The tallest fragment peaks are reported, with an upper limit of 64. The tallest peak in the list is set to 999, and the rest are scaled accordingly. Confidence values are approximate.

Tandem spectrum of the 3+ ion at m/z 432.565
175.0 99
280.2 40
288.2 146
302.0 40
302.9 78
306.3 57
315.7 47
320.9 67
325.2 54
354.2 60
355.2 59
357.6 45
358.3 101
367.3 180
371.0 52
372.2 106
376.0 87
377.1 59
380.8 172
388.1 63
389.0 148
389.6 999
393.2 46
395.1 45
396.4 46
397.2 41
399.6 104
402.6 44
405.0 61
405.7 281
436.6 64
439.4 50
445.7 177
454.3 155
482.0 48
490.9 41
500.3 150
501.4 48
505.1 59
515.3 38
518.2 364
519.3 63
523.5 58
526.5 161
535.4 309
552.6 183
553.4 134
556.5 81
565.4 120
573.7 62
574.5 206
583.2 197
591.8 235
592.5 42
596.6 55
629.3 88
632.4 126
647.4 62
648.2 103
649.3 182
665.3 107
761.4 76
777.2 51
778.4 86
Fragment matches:
175.0	y1 +R
288.2	y2 +L
518.2	y4 +ET
647.4	y5 +E
761.4	y6 +N
591.8	y10 2+
649.3	b6
325.2	b6 2+
778.4	b7 +E
389.6	b7 2+
454.3	b8 2+ +E
500.3	y4-H2O
393.2	a3
372.2	y3-NH3 or y6-H2O 2+
535.4	y9 2+ or b5
501.4	y4-H2O M+1
519.3	y4 M+1
Candidates:
1) LIH[Carbamidomethyl]GGNEETLR (weak)
2) [Carbamidomethyl]-LIHGGNEETLR (very weak)
The peaks do not settle the modification site.
Precursor neutral mass: 1294.673 Da

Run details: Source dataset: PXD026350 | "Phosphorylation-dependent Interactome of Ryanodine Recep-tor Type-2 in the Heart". Organism of origin: Mus musculus. Experimental condition: material: heart ventricle lysate. Digestion enzyme: trypsin. Peptides were fragmented with CID and the spectra were recorded on LTQ Orbitrap Discovery. Fragment masses are of low resolution, good to about 0.5 m/z.